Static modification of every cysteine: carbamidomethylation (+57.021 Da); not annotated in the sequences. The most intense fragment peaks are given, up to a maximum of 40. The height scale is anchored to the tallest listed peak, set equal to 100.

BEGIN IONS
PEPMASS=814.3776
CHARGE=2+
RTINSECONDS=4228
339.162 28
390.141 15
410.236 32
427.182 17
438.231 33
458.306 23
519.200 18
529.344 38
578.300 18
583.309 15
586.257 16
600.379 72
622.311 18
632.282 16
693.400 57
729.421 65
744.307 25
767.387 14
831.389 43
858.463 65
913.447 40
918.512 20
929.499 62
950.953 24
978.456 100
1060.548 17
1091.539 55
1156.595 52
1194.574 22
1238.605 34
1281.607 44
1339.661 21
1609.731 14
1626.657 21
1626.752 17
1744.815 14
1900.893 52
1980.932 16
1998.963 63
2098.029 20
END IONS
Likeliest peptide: GCATFIFTM(+15.99)STFTK (90%)
Molecular formula: C73H110N16O22S2
Calculated monoisotopic mass: 1626.7422 Da
Explained intensity: 25%
Measured neutral mass: 1626.741 Da
Order not fixed by the main ion series: G1-A3, T8-M9, S10-K14
Assignments: y8+ 978.456 | y9+ 1091.539 | y7+ 831.389 | y10+ 1238.605 | y11+ 1339.661 | b5-H2O+ 519.200 | b6-H2O+ 632.282 | y5+ 583.309 | b4+ 390.141 | y7-CH4SO+ 767.387

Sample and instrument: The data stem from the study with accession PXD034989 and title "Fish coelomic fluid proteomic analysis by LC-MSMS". The digesting enzyme was trypsin. Instrument of acquisition: timsTOF Pro.